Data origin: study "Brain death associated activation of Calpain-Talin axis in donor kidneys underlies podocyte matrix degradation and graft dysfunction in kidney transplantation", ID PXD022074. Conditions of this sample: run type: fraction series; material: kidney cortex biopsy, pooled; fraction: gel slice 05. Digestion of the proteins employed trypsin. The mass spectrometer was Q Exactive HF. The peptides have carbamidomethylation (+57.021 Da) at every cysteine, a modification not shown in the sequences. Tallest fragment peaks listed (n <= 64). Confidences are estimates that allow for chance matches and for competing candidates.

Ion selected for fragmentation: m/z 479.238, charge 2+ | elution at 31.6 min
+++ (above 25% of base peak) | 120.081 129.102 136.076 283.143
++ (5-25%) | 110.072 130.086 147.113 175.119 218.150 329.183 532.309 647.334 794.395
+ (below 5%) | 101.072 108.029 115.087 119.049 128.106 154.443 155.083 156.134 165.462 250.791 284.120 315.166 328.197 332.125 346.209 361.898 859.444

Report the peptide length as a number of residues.
It contains 8 residues.

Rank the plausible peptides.
YFDSVQAK (0.99)

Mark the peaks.
imm Y (136.076), imm F (120.081), a2 (283.143), y1-H2O (129.102), y6 (647.334), y1 (147.113), y3-NH3 (329.183), y5 (532.309), y7 (794.395), y2 (218.150), y1-NH3 (130.086), y3-H2O (328.197), y3 (346.209), y6-H2O²⁺ (315.166), imm Q (101.072)

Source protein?
E3 ubiquitin-protein ligase UBR2 (UBR2, Q8IWV8), residues 1180 to 1187.

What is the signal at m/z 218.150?
At m/z 218.150 the ion is y2, which denotes the last 2 residues (AK), charge 1+.